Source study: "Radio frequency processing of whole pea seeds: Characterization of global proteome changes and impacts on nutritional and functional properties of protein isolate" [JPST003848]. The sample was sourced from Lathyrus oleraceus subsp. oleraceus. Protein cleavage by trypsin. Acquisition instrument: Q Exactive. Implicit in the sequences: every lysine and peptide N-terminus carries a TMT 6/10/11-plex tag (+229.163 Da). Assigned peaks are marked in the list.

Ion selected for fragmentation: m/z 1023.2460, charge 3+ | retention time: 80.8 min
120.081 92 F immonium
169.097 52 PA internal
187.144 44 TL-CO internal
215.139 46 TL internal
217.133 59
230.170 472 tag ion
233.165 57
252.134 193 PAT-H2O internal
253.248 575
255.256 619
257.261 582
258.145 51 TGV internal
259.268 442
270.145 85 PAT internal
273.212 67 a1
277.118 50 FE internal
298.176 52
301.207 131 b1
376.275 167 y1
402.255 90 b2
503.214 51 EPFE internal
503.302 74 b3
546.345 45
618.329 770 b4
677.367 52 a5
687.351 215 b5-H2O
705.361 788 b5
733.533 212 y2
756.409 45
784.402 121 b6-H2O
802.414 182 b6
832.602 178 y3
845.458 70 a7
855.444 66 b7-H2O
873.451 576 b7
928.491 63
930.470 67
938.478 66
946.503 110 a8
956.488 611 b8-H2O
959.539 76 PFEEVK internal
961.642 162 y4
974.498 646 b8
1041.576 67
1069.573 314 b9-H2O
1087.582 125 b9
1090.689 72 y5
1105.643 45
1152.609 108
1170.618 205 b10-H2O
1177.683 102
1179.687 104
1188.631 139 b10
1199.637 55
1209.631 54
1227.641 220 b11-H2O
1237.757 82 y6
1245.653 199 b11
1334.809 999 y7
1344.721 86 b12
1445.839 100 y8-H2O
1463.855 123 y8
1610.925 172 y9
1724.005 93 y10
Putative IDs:
  ATTDSPATLTGVIFEPFEEVKK: 99%
Chemical formula: C132[13C]12H230N27[15N]3O42; Theoretical neutral mass: 3066.7098 Da; Mass error: +2.1 ppm; Matched intensity: 75%; Bond coverage: 21 of 21; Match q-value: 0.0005; Protein match: Ferritin (KIW84_076769, A0A9D4W0Q4); Taxon: Pisum sativum; Precursor neutral mass: 3066.716 Da; Specificity: one end was not made by the enzyme; Residues whose order the peaks leave open: none